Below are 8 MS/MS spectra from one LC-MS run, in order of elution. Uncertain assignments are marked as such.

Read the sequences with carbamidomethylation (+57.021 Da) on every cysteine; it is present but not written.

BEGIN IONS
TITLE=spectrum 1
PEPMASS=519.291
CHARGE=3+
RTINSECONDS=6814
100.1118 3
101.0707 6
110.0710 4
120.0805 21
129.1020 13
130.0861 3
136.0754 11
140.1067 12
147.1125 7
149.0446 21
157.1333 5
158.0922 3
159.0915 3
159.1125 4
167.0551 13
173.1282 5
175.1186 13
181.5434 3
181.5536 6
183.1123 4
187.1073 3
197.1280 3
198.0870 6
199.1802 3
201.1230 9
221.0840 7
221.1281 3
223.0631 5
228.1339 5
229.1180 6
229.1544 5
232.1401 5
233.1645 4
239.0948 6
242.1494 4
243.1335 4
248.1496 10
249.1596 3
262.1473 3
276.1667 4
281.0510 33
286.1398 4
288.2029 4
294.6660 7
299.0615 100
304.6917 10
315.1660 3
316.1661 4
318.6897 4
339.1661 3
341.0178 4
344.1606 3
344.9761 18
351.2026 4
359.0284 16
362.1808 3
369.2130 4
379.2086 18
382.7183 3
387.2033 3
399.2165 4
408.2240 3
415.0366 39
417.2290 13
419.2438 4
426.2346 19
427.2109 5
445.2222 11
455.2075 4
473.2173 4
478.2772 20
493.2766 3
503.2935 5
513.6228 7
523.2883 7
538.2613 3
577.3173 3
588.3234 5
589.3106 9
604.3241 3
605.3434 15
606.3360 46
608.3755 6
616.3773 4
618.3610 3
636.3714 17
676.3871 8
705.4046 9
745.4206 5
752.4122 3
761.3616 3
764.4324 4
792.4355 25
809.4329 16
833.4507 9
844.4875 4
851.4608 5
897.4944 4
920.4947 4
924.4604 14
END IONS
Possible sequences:
1. PSK(prop)GPLQSVQVFGR: strong
Modifications: propionylation on K3
Share of listed intensity explained: 33%
From protein: Small ribosomal subunit protein uS9 (RPS16, P62249)
Location: 2-15
Stretches of unproven order: P1-K3
Ions assigned:
175.1186 y1
232.1401 y2
379.2086 y3
478.2772 y4
606.3360 y5
705.4046 y6
792.4355 y7
920.4947 y8
369.2130 b3
426.2346 b4
523.2883 b5
262.1473 b5 2+
636.3714 b6
318.6897 b6 2+
764.4324 b7
382.7183 b7 2+
851.4608 b8
158.0922 y1-NH3
362.1808 y3-NH3
589.3106 y5-NH3
351.2026 b3-H2O
408.2240 b4-H2O
618.3610 b6-H2O
833.4507 b8-H2O
417.2290 b8-H2O 2+
608.3755 a6
315.1660 internal QSV
101.0707 imm(Q)
120.0805 imm(F)

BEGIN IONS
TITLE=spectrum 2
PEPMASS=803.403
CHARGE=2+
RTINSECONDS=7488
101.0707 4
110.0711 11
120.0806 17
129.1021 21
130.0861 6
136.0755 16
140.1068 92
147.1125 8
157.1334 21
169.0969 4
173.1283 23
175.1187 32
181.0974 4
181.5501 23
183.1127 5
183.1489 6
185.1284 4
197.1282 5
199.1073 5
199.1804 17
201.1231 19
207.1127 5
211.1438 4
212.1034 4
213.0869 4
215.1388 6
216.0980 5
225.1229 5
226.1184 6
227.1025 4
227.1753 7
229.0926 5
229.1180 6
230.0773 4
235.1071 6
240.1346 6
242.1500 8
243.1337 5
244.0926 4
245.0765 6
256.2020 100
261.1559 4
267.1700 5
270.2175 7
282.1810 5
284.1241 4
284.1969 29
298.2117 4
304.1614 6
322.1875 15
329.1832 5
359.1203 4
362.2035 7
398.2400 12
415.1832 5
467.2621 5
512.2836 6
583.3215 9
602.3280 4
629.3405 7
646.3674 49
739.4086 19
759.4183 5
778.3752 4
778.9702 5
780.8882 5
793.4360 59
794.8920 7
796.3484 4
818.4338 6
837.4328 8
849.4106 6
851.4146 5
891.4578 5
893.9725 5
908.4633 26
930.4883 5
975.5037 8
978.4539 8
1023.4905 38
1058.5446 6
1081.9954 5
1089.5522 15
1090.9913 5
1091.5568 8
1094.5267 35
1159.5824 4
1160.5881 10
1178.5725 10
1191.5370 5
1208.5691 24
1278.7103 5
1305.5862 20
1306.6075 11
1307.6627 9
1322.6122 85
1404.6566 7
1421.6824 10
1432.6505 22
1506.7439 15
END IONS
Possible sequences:
1. K(prop)VNNADDFPNLFR: strong
Modifications: propionylation on K1
Share of listed intensity explained: 49%
From protein: Acetyl-CoA carboxylase 1 (ACACA, Q13085)
Location: 323-335
Stretches of unproven order: P9-L11
Ions assigned:
175.1187 y1
322.1875 y2
646.3674 y5
793.4360 y6
908.4633 y7
1023.4905 y8
1094.5267 y9
1208.5691 y10
1322.6122 y11
1421.6824 y12
284.1969 b2
398.2400 b3
512.2836 b4
583.3215 b5
629.3405 y5-NH3
1191.5370 y10-NH3
1305.5862 y11-NH3
1404.6566 y12-NH3
267.1700 b2-NH3
796.3484 b7-NH3
157.1334 a1
256.2020 a2
794.8920 precursor-NH3 2+
212.1034 internal PN
229.0926 internal NN
120.0806 imm(F)

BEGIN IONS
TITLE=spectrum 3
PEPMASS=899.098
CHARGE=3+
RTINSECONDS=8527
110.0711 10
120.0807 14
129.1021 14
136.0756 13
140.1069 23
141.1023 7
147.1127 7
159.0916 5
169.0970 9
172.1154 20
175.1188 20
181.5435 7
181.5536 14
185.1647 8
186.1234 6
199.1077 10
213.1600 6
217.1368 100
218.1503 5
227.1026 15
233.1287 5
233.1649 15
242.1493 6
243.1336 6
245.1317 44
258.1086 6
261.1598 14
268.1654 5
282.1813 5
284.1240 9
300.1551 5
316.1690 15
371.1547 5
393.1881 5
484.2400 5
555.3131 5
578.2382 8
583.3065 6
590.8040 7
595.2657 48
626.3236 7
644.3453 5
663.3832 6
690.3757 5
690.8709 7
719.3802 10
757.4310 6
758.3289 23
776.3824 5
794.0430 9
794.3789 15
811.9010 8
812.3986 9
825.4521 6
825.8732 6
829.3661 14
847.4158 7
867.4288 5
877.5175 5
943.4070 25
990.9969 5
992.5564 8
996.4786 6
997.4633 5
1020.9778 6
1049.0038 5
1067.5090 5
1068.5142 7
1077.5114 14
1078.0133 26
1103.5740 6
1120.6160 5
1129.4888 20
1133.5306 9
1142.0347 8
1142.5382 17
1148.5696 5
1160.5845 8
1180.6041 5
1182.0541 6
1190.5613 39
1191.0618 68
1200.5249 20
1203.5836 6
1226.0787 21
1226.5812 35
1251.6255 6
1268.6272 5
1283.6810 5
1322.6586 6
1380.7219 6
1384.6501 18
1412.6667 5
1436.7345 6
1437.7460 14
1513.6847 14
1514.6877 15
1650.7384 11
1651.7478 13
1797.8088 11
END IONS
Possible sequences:
1. MIAPEGSLVFHEK(prop)AWNAYPYCR: strong
Modifications: propionylation on K13
Share of listed intensity explained: 69%
From protein: Phosphatidylinositol transfer protein beta isoform (PITPNB, P48739)
Location: 74-95
Stretches of unproven order: M1-I2, S7-V9, P19-C21
Ions assigned:
175.1188 y1
595.2657 y4
758.3289 y5
829.3661 y6
943.4070 y7
1129.4888 y8
1200.5249 y9
1384.6501 y10
1513.6847 y11
1650.7384 y12
825.8732 y12 2+
1797.8088 y13
1049.0038 y16 2+
1077.5114 y17 2+
1142.0347 y18 2+
1190.5613 y19 2+
794.0430 y19 3+
1226.0787 y20 2+
245.1317 b2
316.1690 b3
578.2382 y4-NH3
371.1547 y5-NH3 2+
996.4786 y15-H2O 2+
1068.5142 y17-H2O 2+
1133.5306 y18-NH3 2+
1182.0541 y19-NH3 2+
217.1368 a2
141.1023 internal AP-CO
169.0970 internal AP
185.1647 internal LV-CO
199.1077 internal PE-CO
213.1600 internal LV
227.1026 internal PE
282.1813 internal IAP
284.1240 internal PEG
484.2400 internal PEGSL
583.3065 internal PEGSLV
110.0711 imm(H)
120.0807 imm(F)
136.0756 imm(Y)
159.0916 imm(W)
794.3789 y19 3+ isotope
1078.0133 y17 2+ isotope
1142.5382 y18 2+ isotope
1191.0618 y19 2+ isotope
1226.5812 y20 2+ isotope
1514.6877 y11 isotope
1651.7478 y12 isotope

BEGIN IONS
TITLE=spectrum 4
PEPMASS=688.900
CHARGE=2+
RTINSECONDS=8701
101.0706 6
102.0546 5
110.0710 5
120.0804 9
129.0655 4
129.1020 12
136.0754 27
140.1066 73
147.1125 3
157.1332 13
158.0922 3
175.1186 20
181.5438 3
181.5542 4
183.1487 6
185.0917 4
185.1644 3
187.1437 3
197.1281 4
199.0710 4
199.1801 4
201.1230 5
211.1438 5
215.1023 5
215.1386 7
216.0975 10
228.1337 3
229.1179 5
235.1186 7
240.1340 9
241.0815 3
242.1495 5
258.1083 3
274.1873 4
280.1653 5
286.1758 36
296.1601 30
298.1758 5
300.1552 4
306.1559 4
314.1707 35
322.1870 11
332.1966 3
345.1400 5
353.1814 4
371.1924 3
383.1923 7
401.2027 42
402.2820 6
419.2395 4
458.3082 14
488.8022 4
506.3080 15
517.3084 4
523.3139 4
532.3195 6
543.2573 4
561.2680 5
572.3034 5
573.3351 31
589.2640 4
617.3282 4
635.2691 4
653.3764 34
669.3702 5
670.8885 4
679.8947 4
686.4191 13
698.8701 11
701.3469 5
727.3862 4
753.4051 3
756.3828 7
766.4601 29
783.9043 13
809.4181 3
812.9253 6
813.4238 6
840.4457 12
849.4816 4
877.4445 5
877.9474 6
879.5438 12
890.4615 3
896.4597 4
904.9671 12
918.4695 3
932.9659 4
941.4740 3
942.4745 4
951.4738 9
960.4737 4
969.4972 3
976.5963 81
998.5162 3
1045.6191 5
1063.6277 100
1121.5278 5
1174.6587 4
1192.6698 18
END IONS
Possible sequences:
1. K(prop)ESPLLFK(prop)FR: strong
Modifications: propionylation on K1 and propionylation on K8
Share of listed intensity explained: 53%
From protein: Moesin (MSN, P26038)
Location: 72-81
Stretches of unproven order: none
Ions assigned:
175.1186 y1
322.1870 y2
506.3080 y3
653.3764 y4
766.4601 y5
879.5438 y6
976.5963 y7
488.8022 y7 2+
1063.6277 y8
532.3195 y8 2+
1192.6698 y9
314.1707 b2
401.2027 b3
158.0922 y1-NH3
1045.6191 y8-H2O
523.3139 y8-H2O 2+
1174.6587 y9-H2O
296.1601 b2-H2O
383.1923 b3-H2O
157.1332 a1
286.1758 a2
679.8947 precursor-H2O 2+
183.1487 internal PL-CO
185.0917 internal SP
211.1438 internal PL
280.1653 internal SPL-H2O
298.1758 internal SPL
332.1966 internal FK(prop)
102.0546 imm(E)
120.0804 imm(F)

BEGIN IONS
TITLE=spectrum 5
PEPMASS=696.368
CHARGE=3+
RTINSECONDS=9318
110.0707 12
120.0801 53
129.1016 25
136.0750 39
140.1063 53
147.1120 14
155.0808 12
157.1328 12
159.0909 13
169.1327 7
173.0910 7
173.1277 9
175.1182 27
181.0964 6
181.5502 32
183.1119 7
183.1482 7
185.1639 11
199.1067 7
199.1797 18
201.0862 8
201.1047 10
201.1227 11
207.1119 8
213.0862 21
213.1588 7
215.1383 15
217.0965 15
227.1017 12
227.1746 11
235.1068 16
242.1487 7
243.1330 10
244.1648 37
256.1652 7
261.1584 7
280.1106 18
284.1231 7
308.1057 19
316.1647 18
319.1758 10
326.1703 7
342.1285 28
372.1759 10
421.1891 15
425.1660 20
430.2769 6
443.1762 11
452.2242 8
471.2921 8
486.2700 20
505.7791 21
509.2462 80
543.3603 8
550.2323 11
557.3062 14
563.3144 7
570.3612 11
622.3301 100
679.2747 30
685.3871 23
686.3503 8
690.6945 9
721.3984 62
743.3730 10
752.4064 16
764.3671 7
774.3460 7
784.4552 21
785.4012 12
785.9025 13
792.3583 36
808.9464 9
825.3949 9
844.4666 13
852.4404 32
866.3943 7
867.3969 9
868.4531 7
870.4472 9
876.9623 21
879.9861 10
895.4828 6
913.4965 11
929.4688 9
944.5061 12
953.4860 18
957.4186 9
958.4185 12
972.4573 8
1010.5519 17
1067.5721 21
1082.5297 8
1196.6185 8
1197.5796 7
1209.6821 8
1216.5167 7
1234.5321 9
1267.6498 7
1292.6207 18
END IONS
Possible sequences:
1. FSVPGFK(prop)AEGPEVDVNLPK as its M+1 isotope: strong
Modifications: propionylation on K7
Share of listed intensity explained: 27%
From protein: Neuroblast differentiation-associated protein AHNAK (AHNAK, Q09666)
Location: 757-775
Stretches of unproven order: F1-S2, P4-K7, N16-L17
Ions assigned:
147.1120 y1
244.1648 y2
471.2921 y4
570.3612 y5
685.3871 y6
784.4552 y7
913.4965 y8
1010.5519 y9
505.7791 y9 2+
1067.5721 y10
1196.6185 y11
1267.6498 y12
876.9623 y16 2+
235.1068 b2
129.1016 y1-H2O
895.4828 y8-H2O
868.4531 y16-NH3 2+
217.0965 b2-H2O
316.1647 b3-H2O
207.1119 a2
284.1231 internal EGP
326.1703 internal PEV
486.2700 internal PGFK(prop)
557.3062 internal PGFK(prop)A
686.3503 internal PGFK(prop)AE
120.0801 imm(F)

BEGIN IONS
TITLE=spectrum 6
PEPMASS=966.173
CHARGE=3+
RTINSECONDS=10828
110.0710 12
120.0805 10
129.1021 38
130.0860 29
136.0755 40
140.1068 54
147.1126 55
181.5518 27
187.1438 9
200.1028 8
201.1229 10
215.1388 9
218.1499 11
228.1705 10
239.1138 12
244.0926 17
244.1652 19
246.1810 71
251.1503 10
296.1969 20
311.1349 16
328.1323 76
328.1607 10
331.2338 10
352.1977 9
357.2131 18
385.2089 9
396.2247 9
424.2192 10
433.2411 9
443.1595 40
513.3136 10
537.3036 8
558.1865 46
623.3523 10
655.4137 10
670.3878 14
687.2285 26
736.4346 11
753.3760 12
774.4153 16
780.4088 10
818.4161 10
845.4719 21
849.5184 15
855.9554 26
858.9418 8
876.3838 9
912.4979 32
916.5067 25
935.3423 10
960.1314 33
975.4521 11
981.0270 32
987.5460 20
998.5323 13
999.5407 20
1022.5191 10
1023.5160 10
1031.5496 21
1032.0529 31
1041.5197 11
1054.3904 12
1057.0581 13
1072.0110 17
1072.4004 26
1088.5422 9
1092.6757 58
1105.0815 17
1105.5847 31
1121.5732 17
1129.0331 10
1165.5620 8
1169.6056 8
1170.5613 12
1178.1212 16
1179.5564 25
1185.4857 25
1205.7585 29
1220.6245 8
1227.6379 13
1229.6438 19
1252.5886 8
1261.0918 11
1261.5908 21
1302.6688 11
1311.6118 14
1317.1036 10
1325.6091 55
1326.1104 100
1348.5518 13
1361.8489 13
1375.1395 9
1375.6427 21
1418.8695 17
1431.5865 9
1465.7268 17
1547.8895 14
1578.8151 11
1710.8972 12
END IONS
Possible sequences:
1. QAQILASEAEK(prop)AEQINQAAGEASAVLAK as its M+1 isotope: weak
Ions assigned:
147.1126 y1
218.1499 y2
331.2338 y3
845.4719 y9
916.5067 y10
987.5460 y11
1229.6438 y13
200.1028 b2
328.1607 b3
1041.5197 b10
129.1021 y1-H2O
130.0860 y1-NH3
201.1229 y2-NH3
311.1349 b3-NH3
424.2192 b4-NH3
537.3036 b5-NH3
1023.5160 b10-H2O

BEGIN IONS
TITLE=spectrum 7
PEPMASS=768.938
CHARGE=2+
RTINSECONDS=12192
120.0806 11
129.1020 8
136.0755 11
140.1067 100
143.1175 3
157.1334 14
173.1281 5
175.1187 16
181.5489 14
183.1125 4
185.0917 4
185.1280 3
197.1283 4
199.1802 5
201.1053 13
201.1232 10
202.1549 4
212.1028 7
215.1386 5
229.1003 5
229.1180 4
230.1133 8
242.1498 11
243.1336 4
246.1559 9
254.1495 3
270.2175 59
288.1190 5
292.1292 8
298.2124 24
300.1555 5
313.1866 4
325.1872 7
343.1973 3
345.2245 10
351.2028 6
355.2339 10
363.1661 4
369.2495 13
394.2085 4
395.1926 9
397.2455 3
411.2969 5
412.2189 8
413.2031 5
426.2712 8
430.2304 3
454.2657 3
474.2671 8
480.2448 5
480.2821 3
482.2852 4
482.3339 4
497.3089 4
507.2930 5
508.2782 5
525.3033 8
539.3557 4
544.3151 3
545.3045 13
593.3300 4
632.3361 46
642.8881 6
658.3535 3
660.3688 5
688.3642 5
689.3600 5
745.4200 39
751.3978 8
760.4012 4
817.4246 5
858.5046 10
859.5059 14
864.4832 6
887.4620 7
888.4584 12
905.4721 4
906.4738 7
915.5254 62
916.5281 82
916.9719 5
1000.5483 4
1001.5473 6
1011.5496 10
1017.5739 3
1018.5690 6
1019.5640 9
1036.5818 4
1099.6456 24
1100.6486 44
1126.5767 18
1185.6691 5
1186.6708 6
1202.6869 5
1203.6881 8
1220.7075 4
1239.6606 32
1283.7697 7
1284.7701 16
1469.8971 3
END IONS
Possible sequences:
1. K(prop)IIDFLSALEGFK: moderate
Ions assigned:
351.2028 y3
480.2448 y4
593.3300 y5
751.3978 y7
864.4832 y8
1011.5496 y9
1126.5767 y10
1239.6606 y11
298.2124 b2
411.2969 b3
1186.6708 b10
129.1020 y1-H2O
157.1334 a1
270.2175 a2
120.0806 imm(F)

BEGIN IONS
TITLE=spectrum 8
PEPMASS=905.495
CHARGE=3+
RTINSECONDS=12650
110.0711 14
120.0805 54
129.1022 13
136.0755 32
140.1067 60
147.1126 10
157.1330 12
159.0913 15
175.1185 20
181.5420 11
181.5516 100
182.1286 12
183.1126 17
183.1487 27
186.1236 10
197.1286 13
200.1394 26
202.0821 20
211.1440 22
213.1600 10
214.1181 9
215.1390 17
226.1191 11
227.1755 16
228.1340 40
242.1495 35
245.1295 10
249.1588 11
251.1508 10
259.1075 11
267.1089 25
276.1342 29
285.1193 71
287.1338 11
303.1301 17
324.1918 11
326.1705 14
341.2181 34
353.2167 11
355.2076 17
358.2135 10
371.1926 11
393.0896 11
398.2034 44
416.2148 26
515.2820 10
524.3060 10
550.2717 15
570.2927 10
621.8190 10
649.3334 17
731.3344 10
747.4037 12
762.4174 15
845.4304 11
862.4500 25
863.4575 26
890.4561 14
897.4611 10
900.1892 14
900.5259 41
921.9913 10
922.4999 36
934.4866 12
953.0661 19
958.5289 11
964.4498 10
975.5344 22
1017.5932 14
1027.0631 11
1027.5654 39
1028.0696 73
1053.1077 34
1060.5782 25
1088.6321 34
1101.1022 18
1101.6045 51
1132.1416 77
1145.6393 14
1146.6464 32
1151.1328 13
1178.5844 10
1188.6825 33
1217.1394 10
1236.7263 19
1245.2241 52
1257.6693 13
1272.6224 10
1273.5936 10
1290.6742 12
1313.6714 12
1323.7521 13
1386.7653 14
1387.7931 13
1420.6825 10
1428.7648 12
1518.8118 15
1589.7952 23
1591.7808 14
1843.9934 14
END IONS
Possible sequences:
1. NSTIVFPLPIDMLQGIIGAK(prop)HSHLG: strong
Modifications: propionylation on K20
Share of listed intensity explained: 21%
From protein: Stomatin (STOM, P27105)
Location: 264-288
Stretches of unproven order: N1-S2, P7-L8, P9-M12, L13-Q14, G18-K20, H21-G25
Ions assigned:
550.2717 y5
862.4500 y8
975.5344 y9
1088.6321 y10
1145.6393 y11
1386.7653 y13
921.9913 y17 2+
1027.0631 y19 2+
202.0821 b2
303.1301 b3
416.2148 b4
515.2820 b5
845.4304 y8-NH3
285.1193 b3-H2O
398.2034 b4-H2O
110.0711 imm(H)
120.0805 imm(F)
863.4575 y8 isotope

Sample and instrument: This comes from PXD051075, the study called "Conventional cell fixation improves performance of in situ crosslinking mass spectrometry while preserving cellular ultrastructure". Organisms in this study: Escherichia coli and Homo sapiens. Sample conditions: strain: A549; material: cells; treatment: 4% formaldehyde fixation; dose: 1 mM labeling reagent; time: 30 min labeling; medium: Ham's F-12K with 10% FBS. The peptides come from proteins digested with trypsin. Mass spectrometer: Orbitrap Eclipse. Fragmentation method: HCD.